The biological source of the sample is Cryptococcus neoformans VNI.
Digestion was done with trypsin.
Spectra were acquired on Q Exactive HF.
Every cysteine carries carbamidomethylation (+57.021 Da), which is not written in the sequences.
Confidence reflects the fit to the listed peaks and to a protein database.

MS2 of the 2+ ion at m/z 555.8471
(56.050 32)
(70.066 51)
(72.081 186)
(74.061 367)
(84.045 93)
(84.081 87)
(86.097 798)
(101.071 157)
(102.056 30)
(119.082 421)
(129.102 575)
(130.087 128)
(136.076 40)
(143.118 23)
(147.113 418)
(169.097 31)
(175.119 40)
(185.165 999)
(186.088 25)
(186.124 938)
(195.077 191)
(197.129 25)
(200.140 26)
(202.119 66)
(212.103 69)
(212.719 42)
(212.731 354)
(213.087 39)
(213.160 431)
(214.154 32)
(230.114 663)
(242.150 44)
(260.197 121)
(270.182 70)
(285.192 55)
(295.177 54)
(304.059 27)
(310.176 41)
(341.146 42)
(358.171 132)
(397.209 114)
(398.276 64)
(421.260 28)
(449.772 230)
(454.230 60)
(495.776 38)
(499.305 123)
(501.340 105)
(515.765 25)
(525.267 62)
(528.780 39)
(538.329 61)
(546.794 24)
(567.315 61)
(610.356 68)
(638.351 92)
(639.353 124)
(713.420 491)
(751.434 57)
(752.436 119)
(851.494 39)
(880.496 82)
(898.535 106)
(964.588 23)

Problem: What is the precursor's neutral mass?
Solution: 1109.680 Da = 2 × (m/z − 1.00728).

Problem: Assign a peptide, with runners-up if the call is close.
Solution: LVGKPDQLIK (prob. 0.99)

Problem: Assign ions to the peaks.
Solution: 70.066 [imm. P] | 72.081 [imm. V] | 84.045 [imm. Q-NH3] | 84.081 [imm. K-NH3] | 86.097 [imm. L/I] | 101.071 [imm. Q] | 129.102 [y1-H2O] | 130.087 [y1-NH3] | 147.113 [y1] | 185.165 [a2] | 186.124 [internal-GK] | 213.087 [internal-PD] | 213.160 [b2] | 214.154 [internal-QL-CO] | 242.150 [internal-QL] | 260.197 [y2] | 270.182 [b3] | 285.192 [internal-VGK] | 341.146 [internal-PDQ] | 398.276 [b4] | 421.260 [y7 2+] | 449.772 [y8 2+] | 454.230 [internal-PDQL] | 499.305 [y9 2+] | 501.340 [y4] | 567.315 [internal-PDQLI] | 610.356 [b6] | 713.420 [y6] | 851.494 [b8] | 898.535 [y8] | 964.588 [b9]
Probably co-isolated: TQQILQSYK (2+, m/z 554.80): 230.114 [b2] | 310.176 [y2] | 358.171 [b3] | 397.209 [y3] | 525.267 [y4] | 638.351 [y5] | 751.434 [y6]